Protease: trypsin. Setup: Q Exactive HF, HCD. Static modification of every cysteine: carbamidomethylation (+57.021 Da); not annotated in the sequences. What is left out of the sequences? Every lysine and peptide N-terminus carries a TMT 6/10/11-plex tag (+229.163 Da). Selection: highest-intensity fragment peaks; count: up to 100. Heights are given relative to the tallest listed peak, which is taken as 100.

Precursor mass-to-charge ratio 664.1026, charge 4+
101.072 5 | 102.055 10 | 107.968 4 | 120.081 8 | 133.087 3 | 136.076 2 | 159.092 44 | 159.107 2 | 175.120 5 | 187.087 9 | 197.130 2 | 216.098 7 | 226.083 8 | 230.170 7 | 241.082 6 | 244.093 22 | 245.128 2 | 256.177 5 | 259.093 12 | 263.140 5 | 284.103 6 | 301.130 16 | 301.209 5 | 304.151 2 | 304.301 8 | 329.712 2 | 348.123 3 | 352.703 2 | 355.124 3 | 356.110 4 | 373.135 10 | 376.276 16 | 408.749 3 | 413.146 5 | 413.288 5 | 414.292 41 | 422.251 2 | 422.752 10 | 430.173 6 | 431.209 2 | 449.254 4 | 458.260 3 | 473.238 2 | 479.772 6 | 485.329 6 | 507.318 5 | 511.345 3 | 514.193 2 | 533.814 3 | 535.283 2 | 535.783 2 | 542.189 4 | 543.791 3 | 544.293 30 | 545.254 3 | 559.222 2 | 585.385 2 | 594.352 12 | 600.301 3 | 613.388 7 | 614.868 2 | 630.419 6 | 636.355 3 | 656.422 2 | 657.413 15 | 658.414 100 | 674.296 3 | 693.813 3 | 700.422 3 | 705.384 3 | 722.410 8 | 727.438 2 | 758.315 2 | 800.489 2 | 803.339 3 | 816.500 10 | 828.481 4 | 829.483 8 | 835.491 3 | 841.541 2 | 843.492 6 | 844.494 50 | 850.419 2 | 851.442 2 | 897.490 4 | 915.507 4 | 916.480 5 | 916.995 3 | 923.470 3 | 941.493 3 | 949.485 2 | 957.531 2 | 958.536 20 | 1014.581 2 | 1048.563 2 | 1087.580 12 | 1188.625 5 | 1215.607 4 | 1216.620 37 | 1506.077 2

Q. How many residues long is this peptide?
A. Length: 20 residues.

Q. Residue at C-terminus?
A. K (lysine).

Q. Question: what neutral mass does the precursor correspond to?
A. Mass (neutral) 2652.381 Da, computed as (m/z − 1.00728) × 4.

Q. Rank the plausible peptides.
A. AIAQSQSVQESMESLLQSMK (99%)

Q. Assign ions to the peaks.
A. 376.276 [y(1)], 507.318 [y(2)], 594.352 [y(3)], 722.410 [y(4)], 835.491 [y(5)], 301.209 [b(1)], 414.292 [b(2)], 485.329 [b(3)], 613.388 [b(4)], 700.422 [b(5)], 828.481 [b(6)], 915.507 [b(7)], 1014.581 [b(8)], 705.384 [y(4)-NH3], 352.703 [y(4)-H2O²⁺], 800.489 [a(6)], 101.072 [immonium Q], 102.055 [immonium E], 230.170 [whole tag]